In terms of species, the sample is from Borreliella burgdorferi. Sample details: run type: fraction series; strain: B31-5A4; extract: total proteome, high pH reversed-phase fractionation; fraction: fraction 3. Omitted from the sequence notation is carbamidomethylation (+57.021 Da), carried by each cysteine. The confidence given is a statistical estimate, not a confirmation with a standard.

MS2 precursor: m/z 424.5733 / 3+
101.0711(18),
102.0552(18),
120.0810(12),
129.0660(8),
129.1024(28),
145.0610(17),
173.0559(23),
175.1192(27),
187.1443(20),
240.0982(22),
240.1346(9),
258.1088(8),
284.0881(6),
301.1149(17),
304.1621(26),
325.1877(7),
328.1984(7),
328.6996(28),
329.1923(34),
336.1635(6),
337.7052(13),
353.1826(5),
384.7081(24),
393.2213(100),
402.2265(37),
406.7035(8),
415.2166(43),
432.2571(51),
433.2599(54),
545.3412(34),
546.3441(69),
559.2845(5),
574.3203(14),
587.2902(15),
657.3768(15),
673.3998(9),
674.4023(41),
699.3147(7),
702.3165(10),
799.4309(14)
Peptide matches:
1. [+42.0106]-TNDVRVLKER (confidence 0.99)
Formula: C53H94N18O18 | Theoretical neutral mass: 1270.6993 Da | Explained intensity: 20% | Bonds covered: 5 of 9 | Measured neutral mass: 1270.698 Da
Explained peaks: 102.0552 imm. E; 175.1192 y1; 240.0982 b2-H2O; 258.1088 b2; 304.1621 y2; 432.2571 y3; 545.3412 y4